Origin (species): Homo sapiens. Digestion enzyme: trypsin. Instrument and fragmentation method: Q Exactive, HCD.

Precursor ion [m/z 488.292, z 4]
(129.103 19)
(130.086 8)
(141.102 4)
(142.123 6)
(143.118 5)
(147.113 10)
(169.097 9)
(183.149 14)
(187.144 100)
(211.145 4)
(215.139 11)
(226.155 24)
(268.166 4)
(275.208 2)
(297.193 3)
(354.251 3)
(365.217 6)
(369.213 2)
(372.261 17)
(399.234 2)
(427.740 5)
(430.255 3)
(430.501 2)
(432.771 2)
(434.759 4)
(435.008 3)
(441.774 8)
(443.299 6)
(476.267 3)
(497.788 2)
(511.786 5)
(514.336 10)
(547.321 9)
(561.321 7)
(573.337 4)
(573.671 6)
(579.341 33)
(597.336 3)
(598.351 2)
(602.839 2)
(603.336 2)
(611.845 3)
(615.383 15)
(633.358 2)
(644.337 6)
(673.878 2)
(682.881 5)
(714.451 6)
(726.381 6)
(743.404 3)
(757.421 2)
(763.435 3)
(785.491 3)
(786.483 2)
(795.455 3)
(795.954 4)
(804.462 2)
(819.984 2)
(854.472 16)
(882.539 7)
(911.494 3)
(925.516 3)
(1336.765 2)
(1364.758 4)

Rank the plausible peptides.
1. TIPITREEKPAVTAAPKK 0.99

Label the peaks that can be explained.
129.103 y1-H2O; 130.086 y1-NH3; 141.102 PA-CO internal; 147.113 y1; 169.097 PA internal; 183.149 IP-CO internal; 187.144 a2; 211.145 IP internal; 215.139 b2; 226.155 KP internal; 268.166 PAV internal; 275.208 y2; 297.193 KPA internal; 354.251 y3-H2O; 369.213 PAVT internal; 372.261 y3; 432.771 y9-H2O(2+); 434.759 y16(4+); 435.008 y16(4+) M+1; 441.774 y9(2+); 443.299 y4; 514.336 y5; 579.341 y16(3+); 597.336 PITRE internal; 598.351 y6-NH3; 615.383 y6; 714.451 y7; 726.381 PITREE internal; 763.435 y14(2+); 785.491 y8; 819.984 y15(2+); 882.539 y9